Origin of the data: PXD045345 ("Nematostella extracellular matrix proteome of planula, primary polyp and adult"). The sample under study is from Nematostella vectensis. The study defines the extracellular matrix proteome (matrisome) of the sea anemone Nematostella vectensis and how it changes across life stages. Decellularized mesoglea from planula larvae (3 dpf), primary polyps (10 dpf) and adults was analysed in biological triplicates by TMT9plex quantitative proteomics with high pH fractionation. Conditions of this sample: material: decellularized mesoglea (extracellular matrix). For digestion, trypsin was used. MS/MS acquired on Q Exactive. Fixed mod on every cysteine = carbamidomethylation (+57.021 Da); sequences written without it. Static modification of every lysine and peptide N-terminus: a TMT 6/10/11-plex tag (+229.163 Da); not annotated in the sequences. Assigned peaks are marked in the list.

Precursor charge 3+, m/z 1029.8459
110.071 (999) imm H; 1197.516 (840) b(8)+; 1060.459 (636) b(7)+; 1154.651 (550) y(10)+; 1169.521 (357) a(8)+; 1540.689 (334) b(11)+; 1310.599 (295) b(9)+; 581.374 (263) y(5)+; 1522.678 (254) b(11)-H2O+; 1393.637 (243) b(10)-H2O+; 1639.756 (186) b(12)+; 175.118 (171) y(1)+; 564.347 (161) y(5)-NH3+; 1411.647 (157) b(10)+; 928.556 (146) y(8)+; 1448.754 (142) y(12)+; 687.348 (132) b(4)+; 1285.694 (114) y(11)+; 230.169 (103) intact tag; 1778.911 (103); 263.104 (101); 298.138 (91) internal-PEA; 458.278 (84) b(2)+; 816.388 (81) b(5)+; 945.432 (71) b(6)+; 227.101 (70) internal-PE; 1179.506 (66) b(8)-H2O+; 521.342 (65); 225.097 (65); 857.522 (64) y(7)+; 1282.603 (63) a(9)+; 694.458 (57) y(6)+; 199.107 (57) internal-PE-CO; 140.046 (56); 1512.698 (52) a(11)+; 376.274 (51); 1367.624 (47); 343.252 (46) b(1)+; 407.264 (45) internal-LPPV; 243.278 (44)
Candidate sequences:
1) LN(deam)NDEEDHITEVYMPEAYLPPVLR (prob. 95%)
Chemical formula: C135[13C]4H212N31[15N]O45S; Cleavages seen: 18 of 23; Protein: CSC1-like protein 2 (NEMVEDRAFT_v1g177567, A7RGG4); Protein's organism: Nematostella vectensis